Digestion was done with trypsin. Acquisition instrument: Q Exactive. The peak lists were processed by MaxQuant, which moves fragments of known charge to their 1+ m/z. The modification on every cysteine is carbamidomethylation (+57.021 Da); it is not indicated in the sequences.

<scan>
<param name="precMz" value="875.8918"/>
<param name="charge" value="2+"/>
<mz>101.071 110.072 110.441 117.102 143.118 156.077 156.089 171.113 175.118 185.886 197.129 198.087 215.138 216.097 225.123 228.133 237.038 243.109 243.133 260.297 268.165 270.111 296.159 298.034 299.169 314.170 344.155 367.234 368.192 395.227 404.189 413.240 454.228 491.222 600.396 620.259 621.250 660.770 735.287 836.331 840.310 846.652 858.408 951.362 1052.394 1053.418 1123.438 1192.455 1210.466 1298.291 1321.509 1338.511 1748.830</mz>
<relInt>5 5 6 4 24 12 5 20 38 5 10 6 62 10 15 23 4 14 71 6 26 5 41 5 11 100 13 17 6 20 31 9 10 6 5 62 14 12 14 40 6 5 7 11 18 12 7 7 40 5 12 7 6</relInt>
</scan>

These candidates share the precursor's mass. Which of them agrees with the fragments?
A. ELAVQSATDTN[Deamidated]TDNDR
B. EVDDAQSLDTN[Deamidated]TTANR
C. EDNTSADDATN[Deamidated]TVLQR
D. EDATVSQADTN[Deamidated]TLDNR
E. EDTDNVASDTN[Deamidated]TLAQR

Option: A; peptide: ELAVQSATDTN[Deamidated]TDNDR.

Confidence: very strong, 98%
Interpreted peaks: 101.071 [Q immonium], 143.118 [internal AV-28], 171.113 [internal AV], 175.118 [y1], 198.087 [internal QS-18], 215.138 [a2], 216.097 [internal QS], 225.123 [b2-18], 228.133 [internal VQ], 243.133 [b2], 296.159 [b3-18], 299.169 [internal AVQ], 314.170 [b3], 395.227 [b4-18], 404.189 [y3], 413.240 [b4], 620.259 [y5], 660.770 [y12-18^2+], 735.287 [y6], 836.331 [y7], 951.362 [y8], 1052.394 [y9], 1123.438 [y10], 1192.455 [y11-18], 1210.466 [y11], 1321.509 [y12-17]